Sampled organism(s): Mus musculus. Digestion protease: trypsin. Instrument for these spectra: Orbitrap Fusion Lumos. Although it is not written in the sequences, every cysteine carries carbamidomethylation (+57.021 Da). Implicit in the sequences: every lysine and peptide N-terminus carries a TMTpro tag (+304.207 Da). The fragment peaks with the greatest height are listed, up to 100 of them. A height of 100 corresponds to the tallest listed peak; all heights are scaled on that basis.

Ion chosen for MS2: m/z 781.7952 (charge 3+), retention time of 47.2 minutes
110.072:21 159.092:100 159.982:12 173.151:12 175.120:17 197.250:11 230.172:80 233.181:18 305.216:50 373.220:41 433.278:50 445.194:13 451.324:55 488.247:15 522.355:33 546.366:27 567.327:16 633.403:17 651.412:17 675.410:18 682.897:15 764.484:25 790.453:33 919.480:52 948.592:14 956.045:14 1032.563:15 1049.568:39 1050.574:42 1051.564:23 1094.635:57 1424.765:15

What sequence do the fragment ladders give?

With m/z 781.7952 and charge 3+, the precursor has a neutral mass of 2342.364 Da.

The y series goes from the C-terminus, and its starting value is water plus a proton (19.018):
y1 451.324: +432.306 = K(+304.21)
y2 522.355: +71.031 = A
y3 651.412: +129.057 = E
y4 764.484: +113.072 = L/I
End of the y ladder to MH+: 1578.89 = a gap, left open

Reading the b ions from the N-terminus, with a proton (1.007) as the start:
b1 433.278: +432.271 = Q with the terminal +304.21
b2 546.366: +113.088 = L/I
b3 675.410: +129.044 = E
b5 919.480: +244.070 = a mass that would fit D + E, or M(+15.99) + P
b6 1032.563: +113.083 = L/I

Joining the ladders at b 1032.563 and y 764.484: 547.33 = a mass that would fit D + K(+304.21)

Reading, N- to C-terminus: QLE<gap 244.070>L<gap 547.33>LEAK (unresolved stretches are given as masses). Read L as L or I.

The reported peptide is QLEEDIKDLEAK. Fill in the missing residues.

The gap of 244.070 is ED, calculated 244.070.
The gap of 547.33 is K(tmtpro)D, calculated 547.329.
The peptide's calculated mass is 2342.351 Da.

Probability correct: 99%
Peak identities: 451.324 (y1), 919.480 (b5), 433.278 (b1), 305.216 (intact tag), 522.355 (y2), 790.453 (b8²⁺), 546.366 (b2), 764.484 (y4), 675.410 (b3), 633.403 (y3-H2O), 651.412 (y3), 1032.563 (b6), 956.045 (y11²⁺)